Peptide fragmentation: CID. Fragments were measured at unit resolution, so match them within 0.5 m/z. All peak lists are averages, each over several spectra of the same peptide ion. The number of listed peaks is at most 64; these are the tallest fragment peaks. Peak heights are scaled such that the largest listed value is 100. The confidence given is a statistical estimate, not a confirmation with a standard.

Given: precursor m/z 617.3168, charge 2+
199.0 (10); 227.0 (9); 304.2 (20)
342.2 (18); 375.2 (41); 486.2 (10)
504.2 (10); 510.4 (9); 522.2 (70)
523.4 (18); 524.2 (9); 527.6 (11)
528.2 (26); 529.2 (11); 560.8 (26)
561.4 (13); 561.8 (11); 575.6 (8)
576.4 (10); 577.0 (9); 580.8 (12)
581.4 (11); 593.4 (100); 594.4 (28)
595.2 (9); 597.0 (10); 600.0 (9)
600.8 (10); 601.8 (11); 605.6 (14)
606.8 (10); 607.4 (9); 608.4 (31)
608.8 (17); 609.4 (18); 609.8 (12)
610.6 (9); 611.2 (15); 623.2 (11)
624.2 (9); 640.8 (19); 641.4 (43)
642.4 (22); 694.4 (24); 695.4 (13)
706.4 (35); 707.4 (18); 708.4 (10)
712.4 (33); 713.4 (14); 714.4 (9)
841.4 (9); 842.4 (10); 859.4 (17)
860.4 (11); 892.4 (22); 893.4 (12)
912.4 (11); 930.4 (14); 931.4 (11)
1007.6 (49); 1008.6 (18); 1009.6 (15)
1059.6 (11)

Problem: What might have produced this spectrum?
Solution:
1. [Acetyl]-AIDWLAFAER	99%

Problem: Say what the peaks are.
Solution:
mz,ion
227.0,b2
304.2,y2
342.2,b3
375.2,y3
504.2,y4-18 or y8^2
510.4,b4-18
522.2,y4
528.2,b4
529.2,b4+i
560.8,y9^2
593.4,y5
594.4,y5+i
608.4,precursor-18^2
641.4,b5
642.4,b5+i
694.4,b6-18
695.4,b6-18+i
706.4,y6
707.4,y6+i
712.4,b6
713.4,b6+i
841.4,b7-18
859.4,b7
860.4,b7+i
892.4,y7
893.4,y7+i
912.4,b8-18
930.4,b8
931.4,b8+i
1007.6,y8
1008.6,y8+i
1059.6,b9

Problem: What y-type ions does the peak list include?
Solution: y2, y3, y4, y5, y6, y7, y8 and y9.

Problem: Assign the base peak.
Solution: m/z 593.4, ion y5, the last 5 residues (AFAER), charge 1+.

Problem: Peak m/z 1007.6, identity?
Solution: m/z 1007.6 = y8; the last 8 residues (DWLAFAER), charge 1+.

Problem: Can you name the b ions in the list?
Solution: b2, b3, b4, b5, b6, b7, b8 and b9.